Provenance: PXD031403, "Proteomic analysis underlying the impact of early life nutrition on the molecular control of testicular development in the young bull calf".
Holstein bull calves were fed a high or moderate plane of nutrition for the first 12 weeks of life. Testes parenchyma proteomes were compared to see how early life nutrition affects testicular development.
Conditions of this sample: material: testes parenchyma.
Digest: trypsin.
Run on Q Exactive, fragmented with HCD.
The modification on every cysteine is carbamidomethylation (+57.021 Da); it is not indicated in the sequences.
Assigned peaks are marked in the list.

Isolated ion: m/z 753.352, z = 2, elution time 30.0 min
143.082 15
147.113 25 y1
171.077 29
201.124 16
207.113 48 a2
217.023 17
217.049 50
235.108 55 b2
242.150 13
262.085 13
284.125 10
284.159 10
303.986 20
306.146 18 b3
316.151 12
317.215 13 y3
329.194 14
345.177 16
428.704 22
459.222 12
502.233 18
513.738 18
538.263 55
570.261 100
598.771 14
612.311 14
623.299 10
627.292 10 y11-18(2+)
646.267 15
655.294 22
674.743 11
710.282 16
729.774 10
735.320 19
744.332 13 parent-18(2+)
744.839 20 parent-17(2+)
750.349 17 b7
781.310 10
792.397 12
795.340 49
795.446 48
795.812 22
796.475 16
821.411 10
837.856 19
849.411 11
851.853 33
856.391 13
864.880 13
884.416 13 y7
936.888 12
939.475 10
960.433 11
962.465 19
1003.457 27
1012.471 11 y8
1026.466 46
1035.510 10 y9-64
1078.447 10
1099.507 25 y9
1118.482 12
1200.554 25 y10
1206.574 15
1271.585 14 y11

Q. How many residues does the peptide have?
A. 13 amino acid residues.

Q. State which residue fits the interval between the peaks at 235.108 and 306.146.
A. Spacing 71.038 -> alanine (A), residue mass 71.037.

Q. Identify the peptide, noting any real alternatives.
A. AYATSQQM[+15.9949]YEAVK
Posterior probability: 0.99